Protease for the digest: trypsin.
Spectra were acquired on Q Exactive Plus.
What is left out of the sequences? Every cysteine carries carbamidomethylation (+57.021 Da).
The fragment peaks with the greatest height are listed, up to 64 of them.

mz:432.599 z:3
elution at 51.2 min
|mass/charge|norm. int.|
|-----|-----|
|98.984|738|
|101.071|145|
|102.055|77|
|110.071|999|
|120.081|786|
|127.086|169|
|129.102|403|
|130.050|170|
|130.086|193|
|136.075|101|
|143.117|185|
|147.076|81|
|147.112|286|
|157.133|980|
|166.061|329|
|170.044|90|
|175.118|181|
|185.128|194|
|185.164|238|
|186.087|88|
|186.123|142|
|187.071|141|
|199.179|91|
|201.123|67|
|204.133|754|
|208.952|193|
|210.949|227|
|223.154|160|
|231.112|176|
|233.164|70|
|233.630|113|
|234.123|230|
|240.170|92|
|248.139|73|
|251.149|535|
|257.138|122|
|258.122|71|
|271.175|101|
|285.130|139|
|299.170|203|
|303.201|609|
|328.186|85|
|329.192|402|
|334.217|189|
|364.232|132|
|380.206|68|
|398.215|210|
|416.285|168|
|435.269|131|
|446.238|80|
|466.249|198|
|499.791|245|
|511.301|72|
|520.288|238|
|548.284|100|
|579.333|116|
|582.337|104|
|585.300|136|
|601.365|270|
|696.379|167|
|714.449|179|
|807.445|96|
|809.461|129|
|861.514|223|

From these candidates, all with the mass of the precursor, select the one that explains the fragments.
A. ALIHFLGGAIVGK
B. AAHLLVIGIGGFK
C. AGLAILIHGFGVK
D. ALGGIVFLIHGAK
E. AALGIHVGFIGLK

Final answer: A, ALIHFLGGAIVGK.

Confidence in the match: 0.99
Peak labels: [(110.07, "imm H"), (157.13, "a2"), (120.08, "imm F"), (204.13, "y2"), (303.20, "y3"), (251.15, "IH internal"), (129.10, "y1-H2O"), (147.11, "y1"), (601.37, "y7"), (499.79, "y10 2+"), (861.51, "y9"), (398.22, "IHF internal"), (299.17, "LGGA internal"), (185.13, "b2"), (130.09, "y1-NH3"), (714.45, "y8"), (416.29, "y4"), (223.15, "IH-CO internal"), (186.12, "y2-H2O"), (364.23, "LIH internal"), (435.27, "b4"), (809.46, "b8"), (582.34, "b5"), (186.09, "GGA internal"), (511.30, "LIHF internal")]
Probably co-isolated: QFIVDIIHPGR (3+, m/z 432.25): y1 175.12, y3 329.19, y4 466.25, y5 579.33, y7 807.45